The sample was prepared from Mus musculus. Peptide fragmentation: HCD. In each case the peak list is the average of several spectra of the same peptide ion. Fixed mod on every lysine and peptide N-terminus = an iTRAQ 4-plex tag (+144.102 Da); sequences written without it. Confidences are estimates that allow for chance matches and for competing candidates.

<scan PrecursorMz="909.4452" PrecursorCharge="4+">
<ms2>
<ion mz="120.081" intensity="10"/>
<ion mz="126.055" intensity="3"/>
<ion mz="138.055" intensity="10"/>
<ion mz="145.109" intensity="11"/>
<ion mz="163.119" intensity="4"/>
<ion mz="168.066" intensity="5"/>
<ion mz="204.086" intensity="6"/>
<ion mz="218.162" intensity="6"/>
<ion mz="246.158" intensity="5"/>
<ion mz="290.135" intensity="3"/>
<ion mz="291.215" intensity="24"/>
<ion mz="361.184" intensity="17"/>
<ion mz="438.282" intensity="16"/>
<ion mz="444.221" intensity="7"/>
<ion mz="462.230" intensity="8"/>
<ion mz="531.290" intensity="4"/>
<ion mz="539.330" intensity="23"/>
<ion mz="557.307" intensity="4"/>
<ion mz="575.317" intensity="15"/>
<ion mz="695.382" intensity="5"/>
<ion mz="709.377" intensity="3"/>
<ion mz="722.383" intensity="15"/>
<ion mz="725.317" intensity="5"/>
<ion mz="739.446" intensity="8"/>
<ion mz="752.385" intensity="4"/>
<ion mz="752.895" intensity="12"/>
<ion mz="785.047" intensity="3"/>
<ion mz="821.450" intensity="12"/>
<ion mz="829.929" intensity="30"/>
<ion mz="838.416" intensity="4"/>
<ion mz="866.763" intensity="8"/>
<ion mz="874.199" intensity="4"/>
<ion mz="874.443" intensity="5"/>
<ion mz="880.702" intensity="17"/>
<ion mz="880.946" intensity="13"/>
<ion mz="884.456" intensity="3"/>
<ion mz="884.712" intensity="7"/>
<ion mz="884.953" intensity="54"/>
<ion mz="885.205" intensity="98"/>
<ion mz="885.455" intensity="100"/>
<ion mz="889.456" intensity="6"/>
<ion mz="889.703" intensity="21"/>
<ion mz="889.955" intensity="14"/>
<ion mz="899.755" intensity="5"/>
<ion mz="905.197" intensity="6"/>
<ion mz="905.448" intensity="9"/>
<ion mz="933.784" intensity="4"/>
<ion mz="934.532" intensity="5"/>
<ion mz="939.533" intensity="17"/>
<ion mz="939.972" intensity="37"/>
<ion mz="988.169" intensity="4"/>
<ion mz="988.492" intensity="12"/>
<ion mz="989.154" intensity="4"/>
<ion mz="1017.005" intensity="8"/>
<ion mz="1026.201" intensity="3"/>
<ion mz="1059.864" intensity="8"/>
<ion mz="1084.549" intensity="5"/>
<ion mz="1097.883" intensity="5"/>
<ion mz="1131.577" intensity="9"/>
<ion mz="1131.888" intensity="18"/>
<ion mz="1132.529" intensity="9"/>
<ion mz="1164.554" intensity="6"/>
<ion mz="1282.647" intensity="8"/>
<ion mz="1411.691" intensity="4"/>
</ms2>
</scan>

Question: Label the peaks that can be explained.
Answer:
y1	291.215
y2	438.282
y3	539.330
y5	739.446
y7	939.533
y10	1282.647
y11	1411.691
y15++	939.972
b1	246.158
b2	361.184
b3	462.230
b4	575.317
b5	722.383
b6	821.450
b7	934.532
b11++	695.382
b12++	752.895
b19+++	785.047
y17-H3PO4++	1017.005
b3-H2O	444.221
b4-H2O	557.307
b14-H3PO4++	829.929
a1	218.162
precursor-H3PO4++++	884.953
precursor-NH3++++	905.197
imm(F)	120.081
intact tag	145.109
precursor-H3PO4++++ isotope	885.205
precursor-H3PO4++++ 2nd isotope	885.455
precursor-NH3++++ isotope	905.448

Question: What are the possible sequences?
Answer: TDTLFVLPSRDDAT(ph)PVRDEPMDAESITFK (0.99)

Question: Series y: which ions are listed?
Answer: y1, y2, y3, y5, y7, y10, y11 and y15.

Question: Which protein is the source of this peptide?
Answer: E3 ubiquitin-protein ligase RBBP6 (Rbbp6, P97868), residues 972 to 1000.